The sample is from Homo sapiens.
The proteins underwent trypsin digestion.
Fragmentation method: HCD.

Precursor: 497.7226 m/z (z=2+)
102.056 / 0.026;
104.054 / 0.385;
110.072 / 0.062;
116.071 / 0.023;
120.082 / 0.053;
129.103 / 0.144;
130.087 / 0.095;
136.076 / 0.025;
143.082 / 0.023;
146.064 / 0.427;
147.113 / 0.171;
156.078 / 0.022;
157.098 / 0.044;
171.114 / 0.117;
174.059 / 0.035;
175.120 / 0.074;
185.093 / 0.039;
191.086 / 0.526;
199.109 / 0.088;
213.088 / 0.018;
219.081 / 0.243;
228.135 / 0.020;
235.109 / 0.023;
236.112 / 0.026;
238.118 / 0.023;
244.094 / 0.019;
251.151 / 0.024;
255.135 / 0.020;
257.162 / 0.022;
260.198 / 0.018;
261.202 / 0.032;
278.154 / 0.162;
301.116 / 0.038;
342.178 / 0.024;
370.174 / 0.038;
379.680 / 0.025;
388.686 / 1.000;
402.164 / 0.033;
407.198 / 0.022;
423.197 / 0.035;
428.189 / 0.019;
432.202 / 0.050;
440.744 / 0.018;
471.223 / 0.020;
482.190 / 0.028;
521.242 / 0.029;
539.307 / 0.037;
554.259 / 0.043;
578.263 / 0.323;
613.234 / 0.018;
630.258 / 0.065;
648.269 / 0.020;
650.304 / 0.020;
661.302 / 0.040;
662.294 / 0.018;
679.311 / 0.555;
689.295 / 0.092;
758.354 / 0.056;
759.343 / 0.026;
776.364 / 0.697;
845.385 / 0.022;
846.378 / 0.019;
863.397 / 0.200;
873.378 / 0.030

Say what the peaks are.
y1: 147.113
y2: 278.154
y3: 407.198
y4: 521.242
y5: 578.263
y6: 679.311
y7: 776.364
y7^2: 388.686
y8: 863.397
y8^2: 432.202
b2: 219.081
y1-H2O: 129.103
y1-NH3: 130.087
y6-H2O: 661.302
y7-H2O: 758.354
y7-NH3: 759.343
y7-H2O^2: 379.680
y8-H2O: 845.385
y8-NH3: 846.378
y8-H2O^2: 423.197
a2: 191.086
internal SP-CO: 157.098
internal PT-CO: 171.114
internal SP: 185.093
internal PT: 199.109
internal NE: 244.094
internal GNE: 301.116
internal PTGN: 370.174
internal TGNE: 402.164
internal PTGNEM: 630.258
E immonium: 102.056
M immonium: 104.054

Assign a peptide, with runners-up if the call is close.
MSPTGNEMK
Match probability: 99%
Other contenders: none

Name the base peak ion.
The ion y7^2 gives the peak at m/z 388.686; it corresponds to the last 7 residues (PTGNEMK), charge 2+.